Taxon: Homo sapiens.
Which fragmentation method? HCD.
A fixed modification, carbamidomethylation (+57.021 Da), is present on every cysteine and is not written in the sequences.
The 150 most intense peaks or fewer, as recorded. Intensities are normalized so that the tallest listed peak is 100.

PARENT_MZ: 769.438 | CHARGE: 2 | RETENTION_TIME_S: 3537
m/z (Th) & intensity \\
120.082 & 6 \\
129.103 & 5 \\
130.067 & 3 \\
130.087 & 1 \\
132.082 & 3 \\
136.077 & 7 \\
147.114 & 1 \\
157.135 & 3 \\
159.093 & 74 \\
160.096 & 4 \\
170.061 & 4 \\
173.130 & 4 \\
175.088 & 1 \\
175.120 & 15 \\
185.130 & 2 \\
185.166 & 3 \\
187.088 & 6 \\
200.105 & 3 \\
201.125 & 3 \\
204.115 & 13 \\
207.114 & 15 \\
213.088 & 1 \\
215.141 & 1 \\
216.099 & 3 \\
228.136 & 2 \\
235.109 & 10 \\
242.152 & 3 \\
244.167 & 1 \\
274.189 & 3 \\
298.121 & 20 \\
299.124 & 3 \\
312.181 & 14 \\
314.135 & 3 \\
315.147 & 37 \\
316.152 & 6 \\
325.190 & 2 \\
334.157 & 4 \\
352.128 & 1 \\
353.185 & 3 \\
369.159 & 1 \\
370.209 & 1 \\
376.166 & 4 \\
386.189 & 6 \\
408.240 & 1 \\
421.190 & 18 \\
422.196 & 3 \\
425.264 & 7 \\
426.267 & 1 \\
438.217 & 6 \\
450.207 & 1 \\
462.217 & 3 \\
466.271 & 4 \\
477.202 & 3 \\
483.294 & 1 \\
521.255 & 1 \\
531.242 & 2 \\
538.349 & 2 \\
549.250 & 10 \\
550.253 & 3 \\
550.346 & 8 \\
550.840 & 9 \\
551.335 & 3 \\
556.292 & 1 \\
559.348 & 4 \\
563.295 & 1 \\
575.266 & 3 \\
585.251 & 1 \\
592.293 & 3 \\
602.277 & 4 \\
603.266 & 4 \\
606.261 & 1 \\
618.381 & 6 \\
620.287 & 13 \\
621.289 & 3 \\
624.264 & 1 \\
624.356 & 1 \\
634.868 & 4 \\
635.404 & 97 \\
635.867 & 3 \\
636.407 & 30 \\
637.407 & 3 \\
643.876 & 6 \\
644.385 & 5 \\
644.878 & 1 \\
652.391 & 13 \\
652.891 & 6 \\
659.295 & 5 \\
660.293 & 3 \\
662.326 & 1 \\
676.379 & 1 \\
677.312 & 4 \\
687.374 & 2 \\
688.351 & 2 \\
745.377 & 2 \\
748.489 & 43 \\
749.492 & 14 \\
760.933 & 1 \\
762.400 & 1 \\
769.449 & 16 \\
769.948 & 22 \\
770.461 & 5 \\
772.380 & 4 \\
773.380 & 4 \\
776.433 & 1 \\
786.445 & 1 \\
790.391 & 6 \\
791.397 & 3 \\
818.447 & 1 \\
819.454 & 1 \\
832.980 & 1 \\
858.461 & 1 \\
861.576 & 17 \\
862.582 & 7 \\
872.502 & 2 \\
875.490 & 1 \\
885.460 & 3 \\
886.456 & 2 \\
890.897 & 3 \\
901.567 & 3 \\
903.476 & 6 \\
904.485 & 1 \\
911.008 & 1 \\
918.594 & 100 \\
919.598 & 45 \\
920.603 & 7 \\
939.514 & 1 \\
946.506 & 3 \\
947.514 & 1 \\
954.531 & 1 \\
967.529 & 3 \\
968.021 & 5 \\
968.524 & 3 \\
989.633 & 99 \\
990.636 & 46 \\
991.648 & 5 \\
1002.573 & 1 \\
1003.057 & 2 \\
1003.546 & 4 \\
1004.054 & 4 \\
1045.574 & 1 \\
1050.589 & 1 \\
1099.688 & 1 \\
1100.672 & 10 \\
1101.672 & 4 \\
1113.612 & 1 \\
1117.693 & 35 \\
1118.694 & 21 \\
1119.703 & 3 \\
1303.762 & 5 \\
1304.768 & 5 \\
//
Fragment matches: 175.120 = y1 | 312.181 = y2 | 425.264 = y3 | 538.349 = y4 | 635.404 = y5 | 748.489 = y6 | 861.576 = y7 | 918.594 = y8 | 989.633 = y9 | 1117.693 = y10 | 559.348 = y10++ | 1303.762 = y11 | 652.391 = y11++ | 235.109 = b2 | 421.190 = b3 | 549.250 = b4 | 620.287 = b5 | 677.312 = b6 | 790.391 = b7 | 903.476 = b8 | 1113.612 = b10 | 408.240 = y3-NH3 | 618.381 = y5-NH3 | 901.567 = y8-NH3 | 1100.672 = y10-NH3 | 550.840 = y10-NH3++ | 643.876 = y11-NH3++ | 531.242 = b4-H2O | 602.277 = b5-H2O | 603.266 = b5-NH3 | 659.295 = b6-H2O | 772.380 = b7-H2O | 207.114 = a2 | 521.255 = a4 | 592.293 = a5 | 762.400 = a7 | 875.490 = a8 | 760.933 = precursor-NH3++ | 200.105 = QA internal | 242.152 = AGL internal | 315.147 = WQ internal | 334.157 = FW internal | 370.209 = QAGL internal | 462.217 = FWQ internal | 120.082 = imm. F | 159.093 = imm. W | 160.096 = imm. W iso1 | 316.152 = WQ internal iso1 | 422.196 = b3 iso1 | 426.267 = y3 iso1 | 550.253 = b4 iso1 | 621.289 = b5 iso1 | 636.407 = y5 iso1 | 637.407 = y5 iso2 | 652.891 = y11++ iso1 | 660.293 = b6-H2O iso1 | 749.492 = y6 iso1 | 773.380 = b7-H2O iso1 | 791.397 = b7 iso1 | 862.582 = y7 iso1 | 904.485 = b8 iso1 | 919.598 = y8 iso1 | 920.603 = y8 iso2 | 990.636 = y9 iso1 | 991.648 = y9 iso2 | 1101.672 = y10-NH3 iso1 | 1118.694 = y10 iso1 | 1119.703 = y10 iso2 | 1304.768 = y11 iso1
Possible peptides:
1. SFWQAGLLPLLHR, probability 0.99
PTMs: none
Monoisotopic mass: 1536.8565 Da
Matched intensity: 78%
Source protein: Protein farnesyltransferase subunit beta (FNTB, P49356)
Species: Homo sapiens
Observed mass: 1536.861 Da
Order taken from the database: S1-F2